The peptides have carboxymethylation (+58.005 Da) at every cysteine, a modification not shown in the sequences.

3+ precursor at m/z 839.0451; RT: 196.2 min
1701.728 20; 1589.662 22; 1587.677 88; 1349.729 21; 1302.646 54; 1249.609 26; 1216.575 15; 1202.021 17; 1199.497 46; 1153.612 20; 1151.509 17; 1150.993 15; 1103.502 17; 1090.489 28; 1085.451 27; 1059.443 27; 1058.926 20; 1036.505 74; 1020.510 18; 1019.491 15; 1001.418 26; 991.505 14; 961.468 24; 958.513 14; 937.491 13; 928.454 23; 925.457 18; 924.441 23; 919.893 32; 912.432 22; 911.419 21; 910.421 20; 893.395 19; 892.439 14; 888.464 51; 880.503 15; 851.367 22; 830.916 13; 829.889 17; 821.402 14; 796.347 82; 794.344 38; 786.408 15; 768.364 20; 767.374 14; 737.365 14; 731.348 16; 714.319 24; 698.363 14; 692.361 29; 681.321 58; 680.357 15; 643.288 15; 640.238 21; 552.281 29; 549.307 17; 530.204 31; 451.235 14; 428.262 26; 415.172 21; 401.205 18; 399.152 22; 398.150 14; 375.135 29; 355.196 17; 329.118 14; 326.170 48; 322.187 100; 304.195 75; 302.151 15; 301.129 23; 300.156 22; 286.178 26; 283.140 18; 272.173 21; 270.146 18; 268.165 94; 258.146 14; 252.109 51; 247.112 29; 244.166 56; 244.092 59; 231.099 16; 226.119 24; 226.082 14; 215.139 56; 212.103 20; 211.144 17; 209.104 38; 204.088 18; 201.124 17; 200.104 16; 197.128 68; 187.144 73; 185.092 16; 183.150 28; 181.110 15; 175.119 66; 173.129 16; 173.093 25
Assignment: LTALDYHNPSGFNCKDETEFR, 0.99
Modified residues: only the fixed ones
Formula: C109H159N29O38S
Matched intensity: 42%
Bond coverage: 16 of 20
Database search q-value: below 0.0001
Precursor neutral mass: 2514.113 Da
Residues the ladder does not order: L1-T2, P9-F12
Annotated peaks: 175.119 y1, 187.144 a2, 197.128 b2-H2O, 215.139 b2, 226.119 y3^2+, 268.165 b3-H2O, 286.178 b3, 300.156 internal ALD, 322.187 y2, 401.205 internal TALD, 415.172 internal YHN, 451.235 y3, 530.204 internal DYHN, 552.281 y4, 681.321 y5, 794.344 y13^2+, 796.347 y6, 851.367 y14^2+, 911.419 b8-NH3, 919.893 y15^2+, 924.441 y7, 928.454 b8, 1001.418 y16^2+, 1058.926 y17^2+, 1085.451 y8, 1150.993 y19^2+, 1199.497 y9, 1587.677 y13, 1701.728 y14

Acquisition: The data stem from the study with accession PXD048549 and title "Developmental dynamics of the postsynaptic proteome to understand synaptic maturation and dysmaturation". Species listed for the study: Callithrix jacchus and Mus musculus. Conditions of this sample: health: normal; time: adult; extract: postsynaptic density fraction. Cleavage enzyme: trypsin. Spectra were acquired by HCD fragmentation; the instrument was Q Exactive HF-X.